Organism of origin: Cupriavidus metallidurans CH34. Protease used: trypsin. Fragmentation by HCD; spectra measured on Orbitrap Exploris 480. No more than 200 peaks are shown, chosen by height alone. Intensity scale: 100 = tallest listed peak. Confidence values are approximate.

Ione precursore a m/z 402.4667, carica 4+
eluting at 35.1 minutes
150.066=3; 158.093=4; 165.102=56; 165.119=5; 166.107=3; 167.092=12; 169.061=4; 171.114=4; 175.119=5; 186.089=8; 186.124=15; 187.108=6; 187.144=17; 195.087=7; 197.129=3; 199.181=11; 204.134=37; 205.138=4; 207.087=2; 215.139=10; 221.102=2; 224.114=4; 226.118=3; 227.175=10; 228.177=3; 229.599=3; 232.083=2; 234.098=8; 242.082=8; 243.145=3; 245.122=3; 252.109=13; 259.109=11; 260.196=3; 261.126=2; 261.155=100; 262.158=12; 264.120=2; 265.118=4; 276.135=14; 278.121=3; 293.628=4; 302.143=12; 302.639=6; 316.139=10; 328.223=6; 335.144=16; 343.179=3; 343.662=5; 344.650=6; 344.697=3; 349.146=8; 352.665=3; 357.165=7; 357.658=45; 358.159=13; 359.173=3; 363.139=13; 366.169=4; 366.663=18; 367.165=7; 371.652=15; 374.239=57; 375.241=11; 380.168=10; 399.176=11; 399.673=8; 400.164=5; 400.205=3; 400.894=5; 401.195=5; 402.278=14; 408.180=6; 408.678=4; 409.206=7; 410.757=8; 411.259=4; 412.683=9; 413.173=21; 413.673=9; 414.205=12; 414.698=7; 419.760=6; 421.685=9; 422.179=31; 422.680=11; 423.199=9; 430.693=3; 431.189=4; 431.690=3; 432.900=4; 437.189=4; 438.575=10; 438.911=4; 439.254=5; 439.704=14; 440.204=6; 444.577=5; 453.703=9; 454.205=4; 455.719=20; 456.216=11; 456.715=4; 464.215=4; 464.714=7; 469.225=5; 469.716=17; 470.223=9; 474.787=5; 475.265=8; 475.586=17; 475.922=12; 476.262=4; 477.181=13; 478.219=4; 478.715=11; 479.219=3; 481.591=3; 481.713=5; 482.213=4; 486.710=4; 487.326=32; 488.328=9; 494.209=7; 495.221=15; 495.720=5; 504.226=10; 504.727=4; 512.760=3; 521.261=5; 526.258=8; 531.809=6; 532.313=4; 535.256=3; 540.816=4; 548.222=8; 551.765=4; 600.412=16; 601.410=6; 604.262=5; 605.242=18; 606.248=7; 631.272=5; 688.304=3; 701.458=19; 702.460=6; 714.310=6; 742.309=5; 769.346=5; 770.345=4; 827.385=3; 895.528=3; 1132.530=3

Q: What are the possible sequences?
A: FQGGHNAGHTLIIGGK
Assignment confidence: 0.99

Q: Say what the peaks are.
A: 186.12 (y2-H2O) | 187.11 (y2-NH3) | 204.13 (y2) | 205.14 (y2 isotope) | 243.15 (y3-H2O) | 252.11 (int GGH) | 259.11 (b2-NH3) | 261.16 (y3) | 262.16 (y3 isotope) | 264.12 (b5++) | 276.14 (b2) | 328.22 (int TLI) | 374.24 (y4) | 375.24 (y4 isotope) | 380.17 (int QGGH) | 410.76 (y8-H2O++) | 411.26 (y8-H2O++ isotope) | 419.76 (y8++) | 444.58 (y14+++) | 453.70 (b9++) | 454.21 (b9++ isotope) | 474.79 (y10-H2O++) | 487.33 (y5) | 488.33 (y5 isotope) | 495.22 (b10-H2O++) | 495.72 (b10-H2O++ isotope) | 504.23 (b10++) | 504.73 (b10++ isotope) | 531.81 (y11-H2O++) | 532.31 (y11-H2O++ isotope) | 540.82 (y11++) | 551.77 (b11-H2O++) | 600.41 (y6) | 601.41 (y6 isotope) | 701.46 (y7) | 702.46 (y7 isotope) | 769.35 (b8) | 770.35 (b8 isotope) | 895.53 (y9)

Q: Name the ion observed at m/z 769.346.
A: That's b8 at m/z 769.346, in other words the first 8 residues (FQGGHNAG), charge 1+.

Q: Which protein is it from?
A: Adenylosuccinate synthetase (purA, Q1LLK1), residues 41 to 56.

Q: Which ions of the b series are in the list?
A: b2, b5, b8, b9 and b10.

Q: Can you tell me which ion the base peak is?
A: m/z 261.155 = y3; the last 3 residues (GGK), charge 1+.